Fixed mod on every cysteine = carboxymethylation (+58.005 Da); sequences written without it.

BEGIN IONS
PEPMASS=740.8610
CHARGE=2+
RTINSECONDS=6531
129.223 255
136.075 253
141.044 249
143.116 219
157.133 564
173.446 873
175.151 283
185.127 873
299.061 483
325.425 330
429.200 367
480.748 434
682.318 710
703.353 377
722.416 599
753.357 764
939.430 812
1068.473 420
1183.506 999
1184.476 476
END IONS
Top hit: IALDEWAGCFGIK (confidence 99%)
Molecular formula: C68H101N15O20S; Theoretical neutral mass: 1479.7068 Da; Explained intensity: 50%; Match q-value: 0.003; Protein: SPARC (SPARC, P09486); Precursor neutral mass: 1479.707 Da; Order not shown by the fragments: I1-A2, G8-K13
Ions assigned: a(2) 157.133, b(2) 185.127, y(6) 682.318, y(7) 753.357, y(8) 939.430, y(9) 1068.473, y(10) 1183.506

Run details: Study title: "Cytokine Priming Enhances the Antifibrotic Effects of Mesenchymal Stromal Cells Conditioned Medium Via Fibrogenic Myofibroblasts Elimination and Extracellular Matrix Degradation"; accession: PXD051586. Species sampled: Homo sapiens. Sample conditions: strain: adipose-derived mesenchymal stromal cells; material: conditioned medium; treatment: none (resting); extract: proteins retained on 3 kDa filter. Enzyme used for proteolysis: trypsin. Instrument: Orbitrap Fusion.